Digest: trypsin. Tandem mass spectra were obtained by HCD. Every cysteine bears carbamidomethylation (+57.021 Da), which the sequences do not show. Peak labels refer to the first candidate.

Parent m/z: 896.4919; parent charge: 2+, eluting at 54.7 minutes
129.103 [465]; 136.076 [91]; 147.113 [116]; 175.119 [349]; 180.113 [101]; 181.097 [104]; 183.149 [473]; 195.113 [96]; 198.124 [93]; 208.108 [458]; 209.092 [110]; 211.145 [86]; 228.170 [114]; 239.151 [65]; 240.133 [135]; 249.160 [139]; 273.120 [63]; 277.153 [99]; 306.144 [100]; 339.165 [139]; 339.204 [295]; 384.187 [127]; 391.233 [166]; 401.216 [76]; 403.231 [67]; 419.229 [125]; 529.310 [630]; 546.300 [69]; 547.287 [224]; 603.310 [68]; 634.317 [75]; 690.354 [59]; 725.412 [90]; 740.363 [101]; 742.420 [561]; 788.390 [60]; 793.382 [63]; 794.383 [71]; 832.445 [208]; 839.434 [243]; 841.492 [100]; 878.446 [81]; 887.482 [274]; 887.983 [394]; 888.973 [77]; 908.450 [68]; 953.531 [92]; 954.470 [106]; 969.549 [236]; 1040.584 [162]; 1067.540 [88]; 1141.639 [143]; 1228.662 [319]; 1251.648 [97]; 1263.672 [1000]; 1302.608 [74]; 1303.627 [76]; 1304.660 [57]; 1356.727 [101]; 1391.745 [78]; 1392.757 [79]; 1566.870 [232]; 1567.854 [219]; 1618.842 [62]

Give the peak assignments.
mz,ion
147.113,y1 +K
546.300,y4 +RNE
742.420,y6 +PV
841.492,y7 +V
969.549,y9 +GA
1040.584,y10 +A
1141.639,y11 +T
1228.662,y12 +S
1356.727,y13 +Q
1566.870,y15 +PI
129.103,y1-H2O
208.108,b2-H2O
209.092,b2-NH3
306.144,b3-NH3
419.229,b4-NH3
547.287,b5-NH3
634.317,b6-NH3
198.124,a2
887.482,prec-H2O^2
887.983,prec-NH3^2
339.204,internal PIQ

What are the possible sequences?
QPPIQSTAGAVPVRNEK
Assignment confidence: firm, 99%

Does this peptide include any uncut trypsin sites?
n = 1; after R14.